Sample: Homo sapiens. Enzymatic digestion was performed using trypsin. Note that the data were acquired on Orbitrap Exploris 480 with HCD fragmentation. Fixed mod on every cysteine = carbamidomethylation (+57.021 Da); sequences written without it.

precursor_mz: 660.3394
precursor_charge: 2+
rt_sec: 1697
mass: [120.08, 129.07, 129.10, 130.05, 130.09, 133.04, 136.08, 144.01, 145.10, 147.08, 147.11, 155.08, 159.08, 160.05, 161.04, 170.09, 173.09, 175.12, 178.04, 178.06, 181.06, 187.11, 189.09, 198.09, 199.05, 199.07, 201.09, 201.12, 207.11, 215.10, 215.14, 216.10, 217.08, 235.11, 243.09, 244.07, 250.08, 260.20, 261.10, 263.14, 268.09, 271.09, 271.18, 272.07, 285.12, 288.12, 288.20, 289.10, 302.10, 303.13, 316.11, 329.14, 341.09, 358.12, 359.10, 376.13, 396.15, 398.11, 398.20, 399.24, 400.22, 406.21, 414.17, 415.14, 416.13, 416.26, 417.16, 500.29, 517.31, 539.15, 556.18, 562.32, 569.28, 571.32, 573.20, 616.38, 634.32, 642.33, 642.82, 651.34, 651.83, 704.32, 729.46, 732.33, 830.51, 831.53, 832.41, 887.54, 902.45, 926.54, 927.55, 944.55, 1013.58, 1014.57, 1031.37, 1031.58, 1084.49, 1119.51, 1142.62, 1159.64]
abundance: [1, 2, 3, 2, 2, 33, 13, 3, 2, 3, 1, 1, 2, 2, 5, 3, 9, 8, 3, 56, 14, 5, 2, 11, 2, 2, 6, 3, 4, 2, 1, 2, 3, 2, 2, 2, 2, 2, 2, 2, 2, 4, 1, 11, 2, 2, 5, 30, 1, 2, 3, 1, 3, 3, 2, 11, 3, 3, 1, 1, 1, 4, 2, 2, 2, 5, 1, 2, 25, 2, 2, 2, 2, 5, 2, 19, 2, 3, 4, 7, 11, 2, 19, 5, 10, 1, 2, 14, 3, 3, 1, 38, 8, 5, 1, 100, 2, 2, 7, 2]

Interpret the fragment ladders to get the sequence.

The precursor is at m/z 660.3394, its charge is 2+, and its neutral mass is 1318.664 Da.

Starting from water plus a proton (19.018), the y series reads from the C-terminus:
y1 175.12: +156.10 = R
y2 288.20: +113.08 = L/I
y3 416.26: +128.06 = Q
y4 517.31: +101.05 = T
y5 616.38: +99.07 = V
y6 729.46: +113.08 = L/I
y7 830.51: +101.05 = T
y8 887.54: +57.03 = G
y9 944.55: +57.01 = G
y10 1031.58: +87.03 = S
y11 1159.64: +128.06 = Q
Last y -> MH+ (whole peptide): 160.03 = C(+57.02)

Take a proton (1.007) as the start and read the b series from the N-terminus:
b2 289.10: +288.09 = possibly C(+57.02) + Q (order not shown)
b3 376.13: +87.03 = S

The matching sequence is CQSGGTLVTQLR, which has a calculated mass of 1318.666 Da. The masses do not tell L from I, so that choice is not read from the ladders.

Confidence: 0.99
Assignments: 175.12 y1, 288.20 y2, 416.26 y3, 517.31 y4, 616.38 y5, 729.46 y6, 830.51 y7, 887.54 y8, 944.55 y9, 1031.58 y10, 1159.64 y11, 289.10 b2, 376.13 b3, 271.18 y2-NH3, 399.24 y3-NH3, 926.54 y9-H2O, 1013.58 y10-H2O, 1014.57 y10-NH3, 1142.62 y11-NH3, 571.32 y11-H2O²⁺, 271.09 b2-H2O, 272.07 b2-NH3, 358.12 b3-H2O, 359.10 b3-NH3, 415.14 b4-H2O, 416.13 b4-NH3, 133.04 a1, 261.10 a2, 651.34 p-H2O²⁺, 651.83 p-NH3²⁺, 159.08 internal GT, 198.09 internal QS-H2O, 201.12 internal VT, 215.14 internal TL, 216.10 internal QS, 303.13 internal SGGT